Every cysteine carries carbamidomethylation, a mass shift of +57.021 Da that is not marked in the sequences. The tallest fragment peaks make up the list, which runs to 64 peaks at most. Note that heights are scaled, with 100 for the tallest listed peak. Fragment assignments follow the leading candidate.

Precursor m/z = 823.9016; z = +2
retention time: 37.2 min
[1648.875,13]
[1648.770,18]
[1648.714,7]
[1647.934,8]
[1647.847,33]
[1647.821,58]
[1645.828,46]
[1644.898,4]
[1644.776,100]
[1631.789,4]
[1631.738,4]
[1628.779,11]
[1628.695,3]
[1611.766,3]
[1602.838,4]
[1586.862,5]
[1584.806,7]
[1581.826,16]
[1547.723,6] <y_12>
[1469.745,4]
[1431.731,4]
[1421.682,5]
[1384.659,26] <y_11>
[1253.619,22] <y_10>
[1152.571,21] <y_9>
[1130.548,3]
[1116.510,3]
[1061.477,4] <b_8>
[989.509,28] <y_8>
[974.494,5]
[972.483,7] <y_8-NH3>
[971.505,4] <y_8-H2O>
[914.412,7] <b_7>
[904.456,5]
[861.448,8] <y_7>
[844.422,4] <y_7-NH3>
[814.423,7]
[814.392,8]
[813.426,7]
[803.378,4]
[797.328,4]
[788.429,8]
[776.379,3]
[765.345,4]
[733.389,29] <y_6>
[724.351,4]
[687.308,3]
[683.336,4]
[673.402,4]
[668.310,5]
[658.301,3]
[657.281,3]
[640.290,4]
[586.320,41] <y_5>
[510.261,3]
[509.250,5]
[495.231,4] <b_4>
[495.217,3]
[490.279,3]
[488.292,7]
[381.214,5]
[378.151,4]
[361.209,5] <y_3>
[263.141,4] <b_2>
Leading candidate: VYMTYQQFPQDVK
Match probability: 0.99
Matched intensity: 32%; Bonds covered: 9 of 12; Protein match: Pyruvate kinase (pyk, A0A3M7L7T1); Location: 107-119; Organism: Chryseobacterium nematophagum; Precursor neutral mass: 1645.789 Da

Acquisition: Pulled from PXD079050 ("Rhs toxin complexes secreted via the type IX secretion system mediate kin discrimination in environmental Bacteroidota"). organism=Chryseobacterium nematophagum. Digestion of the proteins employed trypsin. Data acquired on timsTOF HT.